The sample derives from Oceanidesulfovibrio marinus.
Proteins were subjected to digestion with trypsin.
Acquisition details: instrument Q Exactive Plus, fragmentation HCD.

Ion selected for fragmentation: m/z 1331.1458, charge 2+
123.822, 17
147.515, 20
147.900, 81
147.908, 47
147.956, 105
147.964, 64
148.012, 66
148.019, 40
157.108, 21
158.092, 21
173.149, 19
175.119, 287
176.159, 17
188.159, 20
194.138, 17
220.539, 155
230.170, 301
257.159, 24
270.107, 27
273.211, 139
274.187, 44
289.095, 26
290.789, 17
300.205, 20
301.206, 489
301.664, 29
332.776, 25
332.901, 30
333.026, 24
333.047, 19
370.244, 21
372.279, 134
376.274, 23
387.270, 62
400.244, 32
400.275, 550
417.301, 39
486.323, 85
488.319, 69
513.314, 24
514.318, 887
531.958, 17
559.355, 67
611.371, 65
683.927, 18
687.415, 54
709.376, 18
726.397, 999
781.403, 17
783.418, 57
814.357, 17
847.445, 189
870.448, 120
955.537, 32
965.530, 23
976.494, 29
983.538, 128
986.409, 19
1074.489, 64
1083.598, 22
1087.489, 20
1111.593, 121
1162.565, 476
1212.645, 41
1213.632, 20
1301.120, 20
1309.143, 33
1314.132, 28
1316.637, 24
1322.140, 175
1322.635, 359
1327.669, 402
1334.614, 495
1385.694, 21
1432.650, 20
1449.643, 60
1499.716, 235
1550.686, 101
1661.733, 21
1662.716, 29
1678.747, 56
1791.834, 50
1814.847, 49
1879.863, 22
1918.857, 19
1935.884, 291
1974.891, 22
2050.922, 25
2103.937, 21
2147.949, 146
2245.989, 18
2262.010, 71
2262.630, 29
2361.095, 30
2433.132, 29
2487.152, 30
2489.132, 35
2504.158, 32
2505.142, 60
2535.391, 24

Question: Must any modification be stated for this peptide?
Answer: Yes, modified as follows: a TMT 6/10/11-plex tag on the N-terminus and carbamidomethylation on C16.

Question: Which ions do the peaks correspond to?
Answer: 726.397: b5, 514.318: b3, 400.275: b2, 1334.614: y11, 301.206: b1, 1162.565: y9, 1327.669: b11, 1322.635: parent-NH3^2, 230.170: whole tag, 1935.884: y17, 175.119: y1, 1499.716: b13, 847.445: y7, 1322.140: parent-H2O^2, 2147.949: y19, 273.211: a1, 372.279: a2, 983.538: b8, 1111.593: b9, 870.448: b7, 1550.686: y13, 486.323: a3, 2262.010: y20, 488.319: y4, 559.355: y5, 611.371: b4, 1074.489: y19^2, 387.270: y3, 1449.643: y12, 783.418: b6, 1678.747: y14, 687.415: y6, 1791.834: y15, 1814.847: b15, 274.187: y2, 1212.645: b10, 955.537: a8, 2487.152: b21, 2361.095: y21, 976.494: y8, 270.107: int(PDG), 289.095: int(C(cam)Q), 2050.922: y18, 257.159: y2-NH3, 965.530: b8-H2O, 1083.598: a9, 158.092: y1-NH3, 157.108: y1-H2O, 1661.733: y14-NH3, 370.244: y3-NH3, 1918.857: y17-NH3, 709.376: b5-NH3

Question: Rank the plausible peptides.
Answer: (tmt)-AVNPDGSLQTDGDWEC(cam)QATLVR (99%)

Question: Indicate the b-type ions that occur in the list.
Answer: b1, b2, b3, b4, b5, b6, b7, b8, b9, b10, b11, b13, b15 and b21.

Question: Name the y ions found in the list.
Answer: y1, y2, y3, y4, y5, y6, y7, y8, y9, y11, y12, y13, y14, y15, y17, y18, y19, y20 and y21.